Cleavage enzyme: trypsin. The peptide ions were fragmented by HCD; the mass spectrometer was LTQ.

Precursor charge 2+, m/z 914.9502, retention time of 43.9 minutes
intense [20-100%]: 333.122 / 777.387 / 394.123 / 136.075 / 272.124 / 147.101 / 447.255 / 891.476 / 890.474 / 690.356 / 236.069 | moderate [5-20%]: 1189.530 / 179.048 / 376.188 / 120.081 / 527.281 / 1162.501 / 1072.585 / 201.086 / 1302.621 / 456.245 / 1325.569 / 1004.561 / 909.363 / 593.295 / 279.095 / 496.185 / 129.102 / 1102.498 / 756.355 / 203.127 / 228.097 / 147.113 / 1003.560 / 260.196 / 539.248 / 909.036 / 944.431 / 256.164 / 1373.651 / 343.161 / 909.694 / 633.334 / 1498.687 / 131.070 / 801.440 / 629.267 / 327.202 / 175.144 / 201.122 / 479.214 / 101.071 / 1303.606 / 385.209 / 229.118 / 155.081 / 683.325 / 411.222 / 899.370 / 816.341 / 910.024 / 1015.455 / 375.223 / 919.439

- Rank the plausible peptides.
  AEALAALSSAFNSSSSSTK
ID confidence: very high

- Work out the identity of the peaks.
  272.12 -> b3, 1189.53 -> y12, 120.08 -> immonium F, 527.28 -> b6, 201.09 -> b2, 1302.62 -> y13, 456.25 -> b5, 129.10 -> y1-H2O, 1102.50 -> y11, 147.11 -> y1, 944.43 -> y9, 1373.65 -> y14, 1303.61 -> b14-NH3, 385.21 -> b4, 683.33 -> y7